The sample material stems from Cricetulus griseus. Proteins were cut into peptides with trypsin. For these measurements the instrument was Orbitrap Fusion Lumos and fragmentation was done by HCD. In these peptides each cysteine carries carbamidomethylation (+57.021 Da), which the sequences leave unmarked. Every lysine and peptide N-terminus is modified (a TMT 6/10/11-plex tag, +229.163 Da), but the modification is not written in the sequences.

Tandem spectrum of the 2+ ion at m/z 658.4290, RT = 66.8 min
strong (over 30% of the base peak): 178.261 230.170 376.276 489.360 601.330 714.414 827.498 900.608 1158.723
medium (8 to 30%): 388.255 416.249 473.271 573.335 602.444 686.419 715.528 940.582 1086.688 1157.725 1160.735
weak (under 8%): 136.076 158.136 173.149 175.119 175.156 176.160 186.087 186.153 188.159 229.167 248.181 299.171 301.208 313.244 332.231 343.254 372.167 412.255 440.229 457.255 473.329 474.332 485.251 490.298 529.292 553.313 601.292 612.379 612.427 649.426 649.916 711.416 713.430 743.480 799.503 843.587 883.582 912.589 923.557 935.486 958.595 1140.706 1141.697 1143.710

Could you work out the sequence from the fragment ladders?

Neutral mass 1314.843 Da (precursor m/z 658.4290, 2+).

Beginning at water plus a proton (19.018), read the y ions from the C-terminus:
y1 376.276: +357.258 = K(+229.16)
y2 489.360: +113.084 = L/I
y3 602.444: +113.084 = L/I
y4 715.528: +113.084 = L/I
y5 843.587: +128.059 = Q
y6 900.608: +57.021 = G
Remaining mass between the last y ion and MH+: 415.24 = W with the terminal +229.16

b series, read from the N-terminus, beginning at a proton (1.007):
b1 416.249: +415.242 = W with the terminal +229.16
b2 473.271: +57.022 = G
b3 601.330: +128.059 = Q
b4 714.414: +113.084 = L/I
b5 827.498: +113.084 = L/I
b6 940.582: +113.084 = L/I
Last b -> MH+ - H2O (whole peptide): 357.26 = K(+229.16)

WGQIILK matches; calculated mass 1314.843 Da. The steps do not tell L from I, so the letters chosen there are not shown by the ladders.

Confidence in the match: almost certain
Fragment annotation: [(230.17, "tag ion"), (601.33, "b3"), (376.28, "y1"), (714.41, "b4"), (827.50, "b5"), (489.36, "y2"), (900.61, "y6"), (602.44, "y3"), (416.25, "b1"), (715.53, "y4"), (940.58, "b6"), (686.42, "a4"), (573.34, "a3"), (388.26, "a1"), (473.27, "b2"), (299.17, "int. GQI"), (843.59, "y5"), (186.09, "int. GQ"), (799.50, "a5"), (649.92, "parent-NH3++"), (412.26, "int. GQII"), (883.58, "y6-NH3"), (912.59, "a6"), (649.43, "parent-H2O++"), (923.56, "b6-NH3")]